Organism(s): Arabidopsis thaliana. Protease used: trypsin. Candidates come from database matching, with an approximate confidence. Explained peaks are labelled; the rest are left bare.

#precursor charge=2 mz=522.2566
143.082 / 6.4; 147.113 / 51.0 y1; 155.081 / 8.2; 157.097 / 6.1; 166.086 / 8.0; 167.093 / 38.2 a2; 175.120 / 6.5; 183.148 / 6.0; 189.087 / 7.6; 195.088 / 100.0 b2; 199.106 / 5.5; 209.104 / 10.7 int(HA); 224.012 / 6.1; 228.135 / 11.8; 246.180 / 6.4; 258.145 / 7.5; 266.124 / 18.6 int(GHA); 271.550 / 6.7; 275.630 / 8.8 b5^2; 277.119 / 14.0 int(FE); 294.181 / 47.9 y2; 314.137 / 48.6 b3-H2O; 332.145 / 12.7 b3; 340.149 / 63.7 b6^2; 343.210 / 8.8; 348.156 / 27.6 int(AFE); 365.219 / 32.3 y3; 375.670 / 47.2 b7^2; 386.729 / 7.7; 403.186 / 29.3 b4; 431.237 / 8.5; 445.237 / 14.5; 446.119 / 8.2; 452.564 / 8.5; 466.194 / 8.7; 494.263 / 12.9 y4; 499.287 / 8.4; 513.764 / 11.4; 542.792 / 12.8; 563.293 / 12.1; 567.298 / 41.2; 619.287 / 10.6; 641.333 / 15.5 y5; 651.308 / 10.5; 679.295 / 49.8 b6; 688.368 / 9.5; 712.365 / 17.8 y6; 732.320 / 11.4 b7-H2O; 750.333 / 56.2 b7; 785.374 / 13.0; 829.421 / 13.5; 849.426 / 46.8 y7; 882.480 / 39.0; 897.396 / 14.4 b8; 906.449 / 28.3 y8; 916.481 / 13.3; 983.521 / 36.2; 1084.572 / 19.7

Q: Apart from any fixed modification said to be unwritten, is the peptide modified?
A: Negative.

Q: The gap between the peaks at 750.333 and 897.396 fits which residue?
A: The interval measures 147.063 and matches phenylalanine (F), residue mass 147.068.

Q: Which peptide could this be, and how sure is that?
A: HGHAFEAFK
Certainty: 0.99
Another precursor seems to contribute: VQGPTTTTTISHAPR, charge 3, m/z 522.95; its peaks: y1 175.12, b2 228.14, y3 343.21, y5 567.30, y8 882.48, y9 983.52, y10 1084.57